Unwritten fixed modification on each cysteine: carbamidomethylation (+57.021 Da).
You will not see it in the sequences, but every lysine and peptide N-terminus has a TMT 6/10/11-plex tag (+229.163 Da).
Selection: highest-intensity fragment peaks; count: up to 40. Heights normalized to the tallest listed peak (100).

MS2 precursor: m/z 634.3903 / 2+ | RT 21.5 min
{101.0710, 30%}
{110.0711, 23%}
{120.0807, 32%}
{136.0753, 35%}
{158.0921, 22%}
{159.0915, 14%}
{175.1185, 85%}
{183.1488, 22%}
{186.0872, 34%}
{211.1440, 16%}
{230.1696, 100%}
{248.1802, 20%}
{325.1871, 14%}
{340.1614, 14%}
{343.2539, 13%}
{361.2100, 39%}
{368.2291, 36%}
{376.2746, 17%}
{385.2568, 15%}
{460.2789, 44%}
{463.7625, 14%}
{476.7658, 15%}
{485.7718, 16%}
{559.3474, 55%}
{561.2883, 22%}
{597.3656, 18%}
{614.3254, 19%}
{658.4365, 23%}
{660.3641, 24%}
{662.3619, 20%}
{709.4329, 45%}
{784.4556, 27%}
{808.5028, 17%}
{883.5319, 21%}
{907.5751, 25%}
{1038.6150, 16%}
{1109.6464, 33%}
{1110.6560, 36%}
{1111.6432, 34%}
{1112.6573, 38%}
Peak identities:
230.17,tag ion
175.12,y(1)
559.35,b(3)
709.43,y(7)
460.28,b(2)
361.21,b(1)
368.23,y(3)-NH3
784.46,b(6)
907.58,y(9)
158.09,y(1)-NH3
883.53,b(7)
808.50,y(8)
385.26,y(3)
325.19,int VPAG
Peptide candidates:
- MVVPAGVPIR - 99%
Modifications: only the fixed ones | Chemical formula: C55[13C]4H103N14[15N]O13S | Calculated mass: 1266.7685 Da | Observed mass: 1266.766 Da

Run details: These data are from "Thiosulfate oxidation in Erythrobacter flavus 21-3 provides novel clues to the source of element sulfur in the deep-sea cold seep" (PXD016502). The specimen is from Qipengyuania flava. The peptides come from proteins digested with trypsin. Fragmentation was carried out by HCD, with Q Exactive Plus as the instrument.